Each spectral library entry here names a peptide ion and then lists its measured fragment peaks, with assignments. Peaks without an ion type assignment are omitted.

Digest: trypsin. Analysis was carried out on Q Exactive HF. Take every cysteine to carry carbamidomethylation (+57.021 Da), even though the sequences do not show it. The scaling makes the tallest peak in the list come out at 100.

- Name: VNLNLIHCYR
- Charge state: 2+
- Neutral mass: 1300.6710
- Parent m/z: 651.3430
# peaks
(635.272 100.0)[y4] (748.350 76.0)[y5] (214.118 72.3)[b2] (975.474 71.1)[y7] (175.118 32.5)[y1] (498.211 29.2)[y3] (338.180 27.4)[y2] (200.139 19.7)[int(NL-CO)]
(186.123 19.1)[a2] (228.133 18.3)[int(NL)]
Confidence: very high

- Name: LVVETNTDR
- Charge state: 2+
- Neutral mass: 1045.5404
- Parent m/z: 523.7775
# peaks
(834.393 100.0)[y7] (185.165 71.2)[a2] (606.283 40.3)[y5] (213.159 38.6)[b2] (735.325 36.3)[y6] (175.119 18.6)[y1] (201.123 9.5)[int(VE-CO)] (229.118 9.3)[int(VE)]
(933.462 9.2)[y8] (717.315 8.1)[y6-H2O] (505.236 5.7)[y4] (817.378 4.8)[y7-H2O 13C] (816.382 4.5)[y7-H2O] (391.193 3.4)[y3] (589.258 3.1)[y5-NH3] (171.149 3.1)[int(VV-CO)]
(216.098 2.3)[int(TN)] (408.696 2.1)[y7-H2O++] (199.144 2.1)[int(VV)] (488.209 1.9)[y4-NH3] (374.167 1.2)[y3-NH3] (290.144 1.0)[y2]
Confidence: very high

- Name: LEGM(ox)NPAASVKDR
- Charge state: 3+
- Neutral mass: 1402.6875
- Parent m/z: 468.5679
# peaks
(675.380 100.0)[y6] (215.139 71.4)[a2] (175.119 70.9)[y1] (843.465 58.5)[y8] (604.339 46.1)[y5] (422.235 29.4)[y8++] (957.517 24.7)[y9] (746.421 21.7)[y7]
(290.145 17.8)[y2] (243.134 12.6)[b2]
Confidence: very high

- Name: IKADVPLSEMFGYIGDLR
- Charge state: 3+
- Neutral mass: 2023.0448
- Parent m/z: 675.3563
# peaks
(288.201 100.0)[y2] (793.417 63.2)[y7] (940.479 52.9)[y8] (573.333 23.7)[y5] (736.395 23.0)[y6] (953.525 20.3)[b9] (460.250 19.3)[y4] (414.235 14.9)[int(KADV)]
(527.315 14.0)[b5] (175.117 13.1)[y1]
Confidence: very high